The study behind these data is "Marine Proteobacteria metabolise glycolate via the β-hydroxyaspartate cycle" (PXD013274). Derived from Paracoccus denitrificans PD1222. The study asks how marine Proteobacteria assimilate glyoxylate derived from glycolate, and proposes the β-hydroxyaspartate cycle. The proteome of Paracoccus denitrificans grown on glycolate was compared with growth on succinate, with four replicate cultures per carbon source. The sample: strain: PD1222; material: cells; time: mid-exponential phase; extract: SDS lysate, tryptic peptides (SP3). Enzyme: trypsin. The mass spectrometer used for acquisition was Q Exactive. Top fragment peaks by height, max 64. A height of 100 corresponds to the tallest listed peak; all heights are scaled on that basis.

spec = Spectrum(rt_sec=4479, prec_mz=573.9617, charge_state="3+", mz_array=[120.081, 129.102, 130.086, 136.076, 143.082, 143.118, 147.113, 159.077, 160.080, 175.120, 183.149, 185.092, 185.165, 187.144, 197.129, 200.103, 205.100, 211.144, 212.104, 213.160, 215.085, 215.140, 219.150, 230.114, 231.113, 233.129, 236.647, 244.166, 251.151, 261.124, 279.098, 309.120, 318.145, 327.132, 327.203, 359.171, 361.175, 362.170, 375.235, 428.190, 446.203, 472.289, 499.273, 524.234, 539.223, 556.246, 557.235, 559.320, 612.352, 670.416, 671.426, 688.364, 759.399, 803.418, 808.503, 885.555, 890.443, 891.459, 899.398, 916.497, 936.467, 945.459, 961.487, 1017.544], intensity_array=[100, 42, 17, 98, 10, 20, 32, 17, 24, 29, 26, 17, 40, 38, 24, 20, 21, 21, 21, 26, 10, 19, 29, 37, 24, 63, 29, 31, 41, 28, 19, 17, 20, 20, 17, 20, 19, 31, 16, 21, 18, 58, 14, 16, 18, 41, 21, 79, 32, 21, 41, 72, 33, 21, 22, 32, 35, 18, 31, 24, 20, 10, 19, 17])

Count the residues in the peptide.
Its length is 15 residues.

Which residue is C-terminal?
The residue is arginine (R).

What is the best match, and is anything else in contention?
1. LHFTLYDAAESPSLR (99%)

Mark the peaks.
175.120 y1 | 375.235 y3 | 472.289 y4 | 236.647 y4(2+) | 559.320 y5 | 688.364 y6 | 759.399 y7 | 945.459 y9 | 251.151 b2 | 499.273 b4 | 612.352 b5 | 890.443 b7 | 961.487 b8 | 120.081 Imm-F | 136.076 Imm-Y

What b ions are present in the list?
b2, b4, b5, b7 and b8.